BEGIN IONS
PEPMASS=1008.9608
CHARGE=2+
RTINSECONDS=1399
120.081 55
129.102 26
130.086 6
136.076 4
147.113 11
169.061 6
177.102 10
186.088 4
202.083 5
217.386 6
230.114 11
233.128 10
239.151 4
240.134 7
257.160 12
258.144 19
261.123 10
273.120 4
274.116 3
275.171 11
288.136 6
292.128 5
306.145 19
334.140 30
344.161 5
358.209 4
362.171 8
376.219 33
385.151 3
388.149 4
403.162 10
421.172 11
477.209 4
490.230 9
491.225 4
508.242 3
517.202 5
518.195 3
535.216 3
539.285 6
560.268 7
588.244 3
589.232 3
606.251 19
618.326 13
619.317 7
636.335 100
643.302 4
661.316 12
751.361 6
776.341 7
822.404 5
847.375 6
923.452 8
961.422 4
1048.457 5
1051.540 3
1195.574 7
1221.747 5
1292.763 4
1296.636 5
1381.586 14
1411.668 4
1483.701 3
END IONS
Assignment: (ac)-SGFSNADTGSKTADPYTQK (prob. 99%)
PTMs: acetylation on the N-terminus | Bond coverage: 14 of 18 | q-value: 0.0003 | Protein match: Bli-3 protein (AA0117_g9998, A0A177D6B6)
Peak assignments: 147.113 y1; 275.171 y2; 376.219 y3; 539.285 y4; 636.335 y5; 751.361 y6; 822.404 y7; 923.452 y8; 1051.540 y9; 1296.636 y12; 1411.668 y13; 334.140 b3; 421.172 b4; 535.216 b5; 606.251 b6; 1381.586 b14; 129.102 y1-H2O; 130.086 y1-NH3; 257.160 y2-H2O; 258.144 y2-NH3; 358.209 y3-H2O; 618.326 y5-H2O; 169.061 b2-H2O; 403.162 b4-H2O; 517.202 b5-H2O; 588.244 b6-H2O; 306.145 a3; 186.088 NA internal; 202.083 SN internal; 230.114 TQ internal; 233.128 PY-CO internal; 261.123 PY internal; 273.120 SNA internal; 274.116 GFS-H2O internal; 292.128 GFS internal; 344.161 PYT-H2O internal; 362.171 PYT internal; 388.149 SNAD internal; 490.230 PYTQ internal; 120.081 immonium F; 136.076 immonium Y

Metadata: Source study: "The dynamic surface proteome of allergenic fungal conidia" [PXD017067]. The sample: organism: Alternaria alternata; material: resting conidia. Digest: trypsin. Instrument | Q Exactive.